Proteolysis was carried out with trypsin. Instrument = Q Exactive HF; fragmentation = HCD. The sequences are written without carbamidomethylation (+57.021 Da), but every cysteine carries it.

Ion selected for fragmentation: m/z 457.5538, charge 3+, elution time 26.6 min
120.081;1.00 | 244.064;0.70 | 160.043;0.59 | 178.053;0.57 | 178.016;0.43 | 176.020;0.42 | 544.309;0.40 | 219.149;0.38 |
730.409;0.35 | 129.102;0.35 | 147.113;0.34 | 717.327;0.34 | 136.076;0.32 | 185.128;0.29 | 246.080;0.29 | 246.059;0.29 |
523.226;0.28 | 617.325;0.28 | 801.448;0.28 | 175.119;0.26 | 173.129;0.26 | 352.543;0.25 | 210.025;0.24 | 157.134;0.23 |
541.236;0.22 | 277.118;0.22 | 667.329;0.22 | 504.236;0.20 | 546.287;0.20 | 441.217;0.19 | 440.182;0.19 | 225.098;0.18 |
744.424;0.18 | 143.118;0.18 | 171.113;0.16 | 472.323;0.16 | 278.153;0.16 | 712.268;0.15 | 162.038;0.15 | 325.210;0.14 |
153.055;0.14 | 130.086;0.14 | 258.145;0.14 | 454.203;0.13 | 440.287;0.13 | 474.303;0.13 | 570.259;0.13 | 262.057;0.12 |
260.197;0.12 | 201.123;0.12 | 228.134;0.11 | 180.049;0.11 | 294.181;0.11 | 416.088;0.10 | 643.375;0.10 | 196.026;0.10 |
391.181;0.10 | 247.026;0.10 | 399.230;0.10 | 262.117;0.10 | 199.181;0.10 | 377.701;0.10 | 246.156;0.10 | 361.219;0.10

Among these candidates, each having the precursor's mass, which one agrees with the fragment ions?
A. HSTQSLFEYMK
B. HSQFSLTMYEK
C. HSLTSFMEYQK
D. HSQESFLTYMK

Best fit: A
b and y ions matched to peaks: 8 for A, 3 for B, 2 for C and 4 for D.

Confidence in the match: 99%
Interpreted peaks:
120.081 Imm-F
129.102 y1-H2O
130.086 y1-NH3
136.076 Imm-Y
147.113 y1
225.098 b2
262.117 b5-H2O 2+
277.118 y4-NH3 2+
278.153 y2
440.182 int FEY
441.217 y3
454.203 b4
523.226 b5-H2O
541.236 b5
570.259 y4
717.327 y5